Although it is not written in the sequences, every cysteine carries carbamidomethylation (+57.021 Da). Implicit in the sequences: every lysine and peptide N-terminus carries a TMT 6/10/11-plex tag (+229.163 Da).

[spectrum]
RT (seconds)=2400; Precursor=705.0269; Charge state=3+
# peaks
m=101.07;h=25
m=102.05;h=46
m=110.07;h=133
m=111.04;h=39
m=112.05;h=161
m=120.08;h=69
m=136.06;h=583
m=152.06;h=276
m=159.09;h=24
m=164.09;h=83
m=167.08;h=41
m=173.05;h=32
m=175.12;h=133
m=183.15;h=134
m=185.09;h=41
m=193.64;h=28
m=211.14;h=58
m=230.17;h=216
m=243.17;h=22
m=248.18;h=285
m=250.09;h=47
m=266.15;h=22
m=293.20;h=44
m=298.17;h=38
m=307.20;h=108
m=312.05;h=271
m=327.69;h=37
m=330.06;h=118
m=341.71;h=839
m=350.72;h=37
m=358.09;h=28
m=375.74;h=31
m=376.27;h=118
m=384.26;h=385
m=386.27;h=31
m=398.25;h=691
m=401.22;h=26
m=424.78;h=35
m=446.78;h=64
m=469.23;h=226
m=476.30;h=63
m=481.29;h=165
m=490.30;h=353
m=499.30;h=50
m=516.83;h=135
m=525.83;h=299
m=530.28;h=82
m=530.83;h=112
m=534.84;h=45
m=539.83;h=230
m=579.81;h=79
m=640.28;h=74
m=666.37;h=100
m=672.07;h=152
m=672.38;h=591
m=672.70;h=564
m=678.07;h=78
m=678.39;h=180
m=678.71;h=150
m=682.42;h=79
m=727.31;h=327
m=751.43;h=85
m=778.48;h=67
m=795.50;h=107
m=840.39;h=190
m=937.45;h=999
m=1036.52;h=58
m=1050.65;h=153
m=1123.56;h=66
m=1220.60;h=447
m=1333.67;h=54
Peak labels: y1 +R 175.12; y5 640.28; y6 +S 727.31; y7 +L 840.39; y8 +P 937.45; y8^2+ 469.23; y9 +V 1036.52; y10 +S 1123.56; y11 +P 1220.60; y12 +L 1333.67; b1 +R 386.27; b1^2+ 193.64; b2^2+ +V 243.17; b3^2+ +Q 307.20; b4-H3PO4 682.42; b4-H3PO4^2+ 341.71; b5-H3PO4 795.50; b5-H3PO4^2+ 398.25; b6-H3PO4^2+ 446.78; b7-H3PO4^2+ 490.30; b7-H2O^2+ 530.28; b8-H3PO4^2+ 539.83; b8-H2O^2+ 579.81; int PS-H2O 167.08; int LP-CO 183.15; int PS 185.09; int LP 211.14; int LPS 298.17; Q immonium 101.07; cleaved tag 230.17
Best candidate: RVQS[Phospho]LPSVPLSCAAYR
ID confidence: 99%
Other possibilities: nothing close
Mods: phosphorylation on S4; Molecular formula: C86[13C]4H151N25[15N]O28PS; Mass error: -7.8 ppm; Backbone bonds with an ion: 12 of 15; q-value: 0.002; Taxon: Homo sapiens; Measured neutral mass: 2112.059 Da; Residues whose order the peaks leave open: C12-Y15

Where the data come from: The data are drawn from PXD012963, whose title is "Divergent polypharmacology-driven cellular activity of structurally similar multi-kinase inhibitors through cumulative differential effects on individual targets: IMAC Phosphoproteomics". The sample comes from Homo sapiens. Conditions of this sample: strain: NCI-H1155; material: cells; health: lung cancer cell line; dose: 1 µM; time: 3 h; extract: IMAC phosphopeptide enrichment; tmt channels: DMSO vehicle, foretinib, cabozantinib (duplicates each). Cleaved with trypsin. Spectra from Q Exactive.